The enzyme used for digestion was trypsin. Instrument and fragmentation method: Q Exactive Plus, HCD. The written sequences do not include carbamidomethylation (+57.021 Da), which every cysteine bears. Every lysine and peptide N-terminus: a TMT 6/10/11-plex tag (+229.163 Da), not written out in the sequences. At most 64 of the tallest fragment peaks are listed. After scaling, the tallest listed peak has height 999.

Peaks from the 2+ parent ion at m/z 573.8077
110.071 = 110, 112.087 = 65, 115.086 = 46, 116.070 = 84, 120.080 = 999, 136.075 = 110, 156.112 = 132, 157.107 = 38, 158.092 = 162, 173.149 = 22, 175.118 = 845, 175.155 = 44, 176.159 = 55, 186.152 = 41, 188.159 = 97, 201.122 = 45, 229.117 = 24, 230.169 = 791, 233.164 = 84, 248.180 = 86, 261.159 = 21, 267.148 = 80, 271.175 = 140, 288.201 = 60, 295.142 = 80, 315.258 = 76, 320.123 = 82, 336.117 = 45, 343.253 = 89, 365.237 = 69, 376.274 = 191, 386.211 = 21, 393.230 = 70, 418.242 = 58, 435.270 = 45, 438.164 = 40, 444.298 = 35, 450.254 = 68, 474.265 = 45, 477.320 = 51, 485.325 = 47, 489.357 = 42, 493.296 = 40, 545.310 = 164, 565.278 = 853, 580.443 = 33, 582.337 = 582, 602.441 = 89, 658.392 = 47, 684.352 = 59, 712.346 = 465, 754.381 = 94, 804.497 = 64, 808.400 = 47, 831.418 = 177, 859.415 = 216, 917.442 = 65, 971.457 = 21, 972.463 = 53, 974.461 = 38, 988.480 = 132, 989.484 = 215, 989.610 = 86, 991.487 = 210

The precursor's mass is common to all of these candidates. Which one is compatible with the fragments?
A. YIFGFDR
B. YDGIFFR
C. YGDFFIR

Answer: C, YGDFFIR.

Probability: 0.99
Identified fragments:
m/z 112.09: imm R-NH3
m/z 120.08: imm F
m/z 136.08: imm Y
m/z 157.11: y(1)-H2O
m/z 158.09: y(1)-NH3
m/z 175.12: y(1)
m/z 230.17: intact tag
m/z 233.16: int. FI-CO
m/z 261.16: int. FI
m/z 267.15: int. FF-CO
m/z 271.18: y(2)-NH3
m/z 288.20: y(2)
m/z 295.14: int. FF
m/z 320.12: int. GDF
m/z 365.24: a(1)
m/z 393.23: b(1)
m/z 418.24: y(3)-NH3
m/z 435.27: y(3)
m/z 450.25: b(2)
m/z 565.28: b(3)
m/z 582.34: y(4)
m/z 684.35: a(4)
m/z 712.35: b(4)
m/z 754.38: y(6)
m/z 831.42: a(5)
m/z 859.42: b(5)